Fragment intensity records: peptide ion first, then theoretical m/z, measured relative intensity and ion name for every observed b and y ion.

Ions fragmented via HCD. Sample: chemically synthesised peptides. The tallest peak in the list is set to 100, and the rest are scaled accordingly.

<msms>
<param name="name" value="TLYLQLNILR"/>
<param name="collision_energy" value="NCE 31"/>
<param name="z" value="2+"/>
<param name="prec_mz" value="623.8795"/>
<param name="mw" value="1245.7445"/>
<mass_to_charge>175.12 215.14 288.20 378.20 378.74 401.29 435.28 491.29 515.33 516.81 619.34 628.41 756.47 869.56 1032.62</mass_to_charge>
<RelativeIntensity>12 57 10 30 3 6 3 4 23 5 2 46 86 72 100</RelativeIntensity>
<ion>"y1" "b2" "y2" "b3" "y6^2" "y3" "y7^2" "b4" "y4" "y8^2" "b5" "y5" "y6" "y7" "y8"</ion>
</msms>

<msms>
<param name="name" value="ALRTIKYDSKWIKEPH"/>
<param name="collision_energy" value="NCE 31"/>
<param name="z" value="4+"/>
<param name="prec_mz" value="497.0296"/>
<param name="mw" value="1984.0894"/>
<mass_to_charge>156.08 253.13 312.18 341.23 342.23 382.17 405.22 423.76 434.89 442.28 454.92 469.27 477.59 481.28 492.62 510.27 512.78 524.79 535.32 555.36 570.30 578.33 588.84 601.00 610.68 623.35 651.83 681.88 683.46 715.88 738.42 809.43</mass_to_charge>
<RelativeIntensity>73 100 7 7 7 10 17 20 13 20 13 7 7 27 3 33 30 3 7 53 27 33 33 3 10 20 40 13 23 7 7 10</RelativeIntensity>
<ion>"y1" "y2" "y5^2" "b3" "b6^2" "y3" "y6^2" "b7^2" "y10^3" "b4" "b11^3" "y7^2" "y11^3" "b8^2" "b12^3" "y4" "y8^2" "b9^2" "b13^3" "b5" "y9^2" "b14^3" "b10^2" "y14^3" "b15^3" "y5" "y10^2" "b11^2" "b6" "y11^2" "b12^2" "y6"</ion>
</msms>

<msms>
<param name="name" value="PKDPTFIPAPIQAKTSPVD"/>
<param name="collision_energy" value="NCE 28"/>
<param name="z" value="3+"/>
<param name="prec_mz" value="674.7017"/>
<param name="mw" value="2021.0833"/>
<mass_to_charge>134.04 226.15 233.11 330.17 341.18 343.68 400.22 417.20 423.22 448.75 484.27 528.29 532.79 539.28 563.81 589.33 612.34 646.34 653.36 668.88 686.35 717.38 799.43 841.46 845.44 846.97 895.50 896.49 945.03 958.52 967.52 1055.57 1126.61 1177.66 1223.66</mass_to_charge>
<RelativeIntensity>23 8 2 16 8 3 15 4 2 7 15 100 12 3 4 6 54 13 7 6 22 23 75 2 35 15 5 4 12 9 37 37 5 3 19</RelativeIntensity>
<ion>"y1" "b2" "y2" "y3" "b3" "b6^2" "b7^2" "y4" "y8^2" "b8^2" "b9^2" "y10^2" "b10^2" "b5" "y11^2" "b11^2" "y12^2" "y6" "b12^2" "y13^2" "b6" "y7" "b7" "y16^2" "y8" "b16^2" "b17^2" "b8" "b18^2" "y9" "b9" "y10" "y11" "b11" "y12"</ion>
</msms>

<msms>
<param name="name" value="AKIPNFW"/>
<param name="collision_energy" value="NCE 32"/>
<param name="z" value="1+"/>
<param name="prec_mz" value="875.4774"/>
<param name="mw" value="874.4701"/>
<mass_to_charge>200.14 205.10 313.22 352.17 410.28 466.21 524.32 563.26 671.39 676.35</mass_to_charge>
<RelativeIntensity>12 7 10 30 2 7 2 100 6 11</RelativeIntensity>
<ion>"b2" "y1" "b3" "y2" "b4" "y3" "b5" "y4" "b6" "y5"</ion>
</msms>

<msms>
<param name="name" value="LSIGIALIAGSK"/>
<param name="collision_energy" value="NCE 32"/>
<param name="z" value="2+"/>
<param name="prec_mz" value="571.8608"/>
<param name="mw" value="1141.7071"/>
<mass_to_charge>147.11 201.12 234.14 291.17 362.20 371.23 386.75 471.80 475.29 555.35 588.37 659.41 772.49 829.51 942.60 1029.63</mass_to_charge>
<RelativeIntensity>3 27 2 9 20 13 2 4 17 2 20 59 20 100 30 23</RelativeIntensity>
<ion>"y1" "b2" "y2" "y3" "y4" "b4" "y8^2" "y10^2" "y5" "b6" "y6" "y7" "y8" "y9" "y10" "y11"</ion>
</msms>

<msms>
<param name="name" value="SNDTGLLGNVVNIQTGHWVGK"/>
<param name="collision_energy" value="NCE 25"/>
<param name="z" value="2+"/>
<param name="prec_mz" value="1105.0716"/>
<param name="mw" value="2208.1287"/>
<mass_to_charge>204.13 303.20 489.28 588.26 626.34 701.35 784.41 811.44 912.47 947.02 971.48 1003.51 1004.53 1025.55 1070.55 1139.60 1238.66 1297.67 1337.73 1451.78 1508.80 1621.88 1720.86 1906.94</mass_to_charge>
<RelativeIntensity>16 16 20 40 12 30 31 16 33 23 39 16 20 23 16 58 68 17 19 16 100 44 9 17</RelativeIntensity>
<ion>"y2" "y3" "y4" "b6" "y5" "b7" "y7" "y15^2" "y8" "y18^2" "b10" "b19^2" "y19^2" "y9" "b11" "y10" "y11" "b13" "y12" "y13" "y14" "y15" "b17" "b18"</ion>
</msms>

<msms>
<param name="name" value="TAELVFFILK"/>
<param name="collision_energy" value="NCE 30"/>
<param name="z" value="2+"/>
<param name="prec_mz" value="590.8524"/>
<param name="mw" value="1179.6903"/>
<mass_to_charge>147.11 173.09 260.20 302.13 373.28 415.22 504.81 520.35 667.42 766.49 879.57 1008.61 1079.65</mass_to_charge>
<RelativeIntensity>17 100 21 58 13 14 3 23 63 71 49 82 6</RelativeIntensity>
<ion>"y1" "b2" "y2" "b3" "y3" "b4" "y8^2" "y4" "y5" "y6" "y7" "y8" "y9"</ion>
</msms>

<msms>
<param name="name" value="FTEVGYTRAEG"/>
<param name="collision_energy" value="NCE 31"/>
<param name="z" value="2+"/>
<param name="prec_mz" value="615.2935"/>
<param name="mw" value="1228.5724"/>
<mass_to_charge>249.12 378.17 432.22 533.27 696.33 697.32 753.35 852.42 981.46 1082.51</mass_to_charge>
<RelativeIntensity>18 10 3 10 15 3 100 47 49 14</RelativeIntensity>
<ion>"b2" "b3" "y4" "y5" "y6" "b6" "y7" "y8" "y9" "y10"</ion>
</msms>

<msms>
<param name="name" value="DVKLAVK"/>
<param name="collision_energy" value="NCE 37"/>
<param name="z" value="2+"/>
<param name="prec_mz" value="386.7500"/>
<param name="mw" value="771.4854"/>
<mass_to_charge>147.11 215.10 246.18 279.70 317.22 329.24 343.20 430.30 456.28 527.32 558.40</mass_to_charge>
<RelativeIntensity>100 12 53 8 53 6 8 59 24 27 51</RelativeIntensity>
<ion>"y1" "b2" "y2" "y5^2" "y3" "y6^2" "b3" "y4" "b4" "b5" "y5"</ion>
</msms>

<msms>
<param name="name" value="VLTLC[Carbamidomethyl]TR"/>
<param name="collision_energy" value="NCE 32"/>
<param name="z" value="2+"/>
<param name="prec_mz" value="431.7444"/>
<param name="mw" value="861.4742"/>
<mass_to_charge>175.12 213.16 275.14 276.17 314.21 436.20 549.28 650.33 763.41</mass_to_charge>
<RelativeIntensity>6 15 2 3 2 18 20 100 17</RelativeIntensity>
<ion>"y1" "b2" "y4^2" "y2" "b3" "y3" "y4" "y5" "y6"</ion>
</msms>

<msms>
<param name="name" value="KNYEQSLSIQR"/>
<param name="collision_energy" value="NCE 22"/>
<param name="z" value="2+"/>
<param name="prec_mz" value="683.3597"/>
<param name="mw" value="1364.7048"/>
<mass_to_charge>175.12 243.15 303.18 406.21 503.29 535.25 616.38 619.31 663.31 703.41 831.47 863.43 960.51 1123.57 1191.60 1237.62</mass_to_charge>
<RelativeIntensity>8 17 8 7 28 21 18 21 13 42 46 18 44 57 7 100</RelativeIntensity>
<ion>"y1" "b2" "y2" "b3" "y4" "b4" "y5" "y10^2" "b5" "y6" "y7" "b7" "y8" "y9" "b10" "y10"</ion>
</msms>

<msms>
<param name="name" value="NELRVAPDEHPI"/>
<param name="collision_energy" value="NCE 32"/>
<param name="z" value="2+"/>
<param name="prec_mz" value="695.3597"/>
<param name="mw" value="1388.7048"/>
<mass_to_charge>229.15 244.09 357.18 366.21 495.26 513.28 573.82 581.29 612.35 629.81 683.38 707.34 778.37 877.44 895.46 1024.51 1161.56</mass_to_charge>
<RelativeIntensity>100 4 1 4 6 4 5 25 2 4 11 3 2 2 52 70 41</RelativeIntensity>
<ion>"y2" "b2" "b3" "y3" "y4" "b4" "y10^2" "b10^2" "b5" "b11^2" "b6" "y6" "y7" "y8" "b8" "b9" "b10"</ion>
</msms>

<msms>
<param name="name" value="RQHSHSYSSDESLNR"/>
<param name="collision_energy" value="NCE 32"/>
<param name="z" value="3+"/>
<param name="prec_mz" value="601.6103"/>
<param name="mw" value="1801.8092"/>
<mass_to_charge>175.12 285.17 309.66 323.66 367.18 402.25 422.23 448.71 489.28 492.23 509.26 535.74 593.26 618.32 646.32 647.79 657.78 691.30 733.35 759.83 820.38 907.41 1070.48 1157.51</mass_to_charge>
<RelativeIntensity>12 6 62 44 77 6 25 23 27 25 31 4 31 46 23 8 8 4 31 6 50 100 46 44</RelativeIntensity>
<ion>"y1" "b2" "y5^2" "b5^2" "y6^2" "y3" "b3" "b7^2" "y4" "b8^2" "b4" "y9^2" "b10^2" "y5" "b5" "y11^2" "b11^2" "y12^2" "y6" "y13^2" "y7" "y8" "y9" "y10"</ion>
</msms>

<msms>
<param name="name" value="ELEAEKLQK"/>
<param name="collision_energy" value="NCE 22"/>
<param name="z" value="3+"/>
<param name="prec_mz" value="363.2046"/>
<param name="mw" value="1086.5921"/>
<mass_to_charge>147.11 243.13 258.68 275.17 323.20 358.72 388.26 423.24 479.78 516.35 645.39 716.43</mass_to_charge>
<RelativeIntensity>6 2 8 2 11 100 7 51 7 8 4 1</RelativeIntensity>
<ion>"y1" "b2" "y4^2" "y2" "y5^2" "y6^2" "y3" "y7^2" "y8^2" "y4" "y5" "y6"</ion>
</msms>